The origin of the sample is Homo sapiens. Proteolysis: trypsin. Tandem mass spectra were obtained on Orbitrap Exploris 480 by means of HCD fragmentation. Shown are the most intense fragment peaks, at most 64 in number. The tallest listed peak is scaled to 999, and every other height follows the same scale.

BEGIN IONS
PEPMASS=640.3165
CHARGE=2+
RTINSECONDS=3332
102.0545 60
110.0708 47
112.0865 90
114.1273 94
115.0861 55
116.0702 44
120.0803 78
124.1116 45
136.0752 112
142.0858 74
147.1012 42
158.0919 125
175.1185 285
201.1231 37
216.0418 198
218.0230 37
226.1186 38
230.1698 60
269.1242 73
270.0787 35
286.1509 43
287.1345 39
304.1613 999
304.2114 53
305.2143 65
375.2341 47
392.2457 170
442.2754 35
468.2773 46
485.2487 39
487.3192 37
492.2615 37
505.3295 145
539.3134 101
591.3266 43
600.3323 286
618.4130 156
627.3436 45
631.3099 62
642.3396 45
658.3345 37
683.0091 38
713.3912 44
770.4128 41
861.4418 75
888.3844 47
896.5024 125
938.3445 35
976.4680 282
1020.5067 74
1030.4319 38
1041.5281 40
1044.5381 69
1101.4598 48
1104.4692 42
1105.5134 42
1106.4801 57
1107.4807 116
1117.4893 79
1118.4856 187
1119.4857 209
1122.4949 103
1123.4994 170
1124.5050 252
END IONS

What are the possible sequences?
(tmtpro)-SILY(ph)DER
Conf.: 99%

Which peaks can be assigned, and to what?
102.05	immonium E
112.09	immonium R-NH3
136.08	immonium Y
158.09	y1-NH3
175.12	y1
216.04	immonium Y(ph)
286.15	y2-H2O
287.13	y2-NH3
304.16	y2
305.21	intact tag
392.25	b1
487.32	b2-H2O
505.33	b2
591.33	precursor-H3PO4^2
618.41	b3
631.31	precursor-H2O^2
861.44	b4
888.38	y6
976.47	b5
1105.51	b6

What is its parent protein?
Proteasome subunit alpha type-2 (PSMA2, P25787), residues 54 to 60.

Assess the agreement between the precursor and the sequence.
theoretical_mz=640.3164; error=+0.2 ppm.